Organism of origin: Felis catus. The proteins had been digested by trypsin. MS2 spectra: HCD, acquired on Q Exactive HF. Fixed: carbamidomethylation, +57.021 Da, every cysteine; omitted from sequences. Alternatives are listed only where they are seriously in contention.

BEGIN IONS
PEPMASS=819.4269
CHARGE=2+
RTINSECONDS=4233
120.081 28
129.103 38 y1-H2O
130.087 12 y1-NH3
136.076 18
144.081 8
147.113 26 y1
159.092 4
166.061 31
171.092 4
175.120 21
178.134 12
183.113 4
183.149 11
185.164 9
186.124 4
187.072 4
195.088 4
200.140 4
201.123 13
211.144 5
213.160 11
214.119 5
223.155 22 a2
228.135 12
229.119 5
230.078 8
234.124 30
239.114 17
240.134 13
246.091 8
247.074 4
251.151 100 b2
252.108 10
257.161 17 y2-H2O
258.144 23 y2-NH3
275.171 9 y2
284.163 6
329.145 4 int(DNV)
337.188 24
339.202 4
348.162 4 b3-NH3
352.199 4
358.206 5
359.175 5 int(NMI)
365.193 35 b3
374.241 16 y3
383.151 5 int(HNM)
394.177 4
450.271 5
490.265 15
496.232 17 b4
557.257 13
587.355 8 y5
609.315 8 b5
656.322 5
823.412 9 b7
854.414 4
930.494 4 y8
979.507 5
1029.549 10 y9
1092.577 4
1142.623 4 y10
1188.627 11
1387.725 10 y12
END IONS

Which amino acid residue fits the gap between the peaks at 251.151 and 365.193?
The observed gap, 114.042, agrees with the residue mass of asparagine (N), 114.043.

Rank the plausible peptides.
LHNMIVDLDNVVQK
Posterior probability: 0.99
Close rivals: nothing close

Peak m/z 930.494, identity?
m/z 930.494 is assigned as y8, that is, the last 8 residues (DLDNVVQK), charge 1+.